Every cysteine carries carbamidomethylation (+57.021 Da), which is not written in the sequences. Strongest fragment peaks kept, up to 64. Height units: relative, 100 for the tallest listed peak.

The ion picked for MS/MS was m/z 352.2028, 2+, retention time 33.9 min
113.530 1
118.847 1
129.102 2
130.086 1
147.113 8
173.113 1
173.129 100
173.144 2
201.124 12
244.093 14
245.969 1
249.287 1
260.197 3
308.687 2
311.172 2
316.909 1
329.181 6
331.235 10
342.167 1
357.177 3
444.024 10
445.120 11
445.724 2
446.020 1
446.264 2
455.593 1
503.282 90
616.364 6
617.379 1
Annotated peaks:
* 147.113 = y1 +K
* 260.197 = y2 +I
* 331.235 = y3 +A
* 446.264 = y4 +D
* 503.282 = y5 +G
* 616.364 = y6 +L
* 308.687 = y6^2+
* 201.124 = b2 +SL
* 129.102 = y1-H2O
* 130.086 = y1-NH3
* 173.129 = a2
* 244.093 = int(GDA)
* 357.177 = int(LGDA)
Candidate: SLGDAIK
How sure: secure
PTMs: none; Share of listed intensity explained: 85%; Cleavages seen: 6 of 6; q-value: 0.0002; Protein's organism: Homo sapiens; Order taken from the database: none

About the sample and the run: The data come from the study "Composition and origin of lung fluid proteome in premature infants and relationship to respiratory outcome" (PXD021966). The sample was prepared from Homo sapiens. enzyme=trypsin. How were the spectra acquired? On Q Exactive, using HCD.